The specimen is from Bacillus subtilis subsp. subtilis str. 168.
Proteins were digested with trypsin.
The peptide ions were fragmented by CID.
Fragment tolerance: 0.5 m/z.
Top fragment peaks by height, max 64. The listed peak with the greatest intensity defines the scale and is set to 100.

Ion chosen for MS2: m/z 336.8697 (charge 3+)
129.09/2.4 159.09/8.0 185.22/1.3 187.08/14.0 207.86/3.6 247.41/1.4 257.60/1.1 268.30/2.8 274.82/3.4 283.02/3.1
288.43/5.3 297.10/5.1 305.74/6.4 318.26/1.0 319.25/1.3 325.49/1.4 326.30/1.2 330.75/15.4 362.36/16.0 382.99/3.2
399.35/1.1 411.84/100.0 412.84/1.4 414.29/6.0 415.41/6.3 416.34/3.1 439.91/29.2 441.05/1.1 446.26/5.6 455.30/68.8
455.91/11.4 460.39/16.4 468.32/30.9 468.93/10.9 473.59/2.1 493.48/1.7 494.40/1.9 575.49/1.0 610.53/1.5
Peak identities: 305.74 y5^2 | 362.36 y6^2 | 411.84 y7^2 | 455.30 y8^2 | 187.08 b2 | 446.26 y8-H2O^2 | 159.09 a2
First choice: VSVLGHIQR
Reliability: confident, 99%
Modified residues: none
Calculated monoisotopic mass: 1007.5876 Da
Error: -0.3 ppm
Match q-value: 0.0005
Protein's organism: Bacillus subtilis
Residues the ladder does not order: G5-R9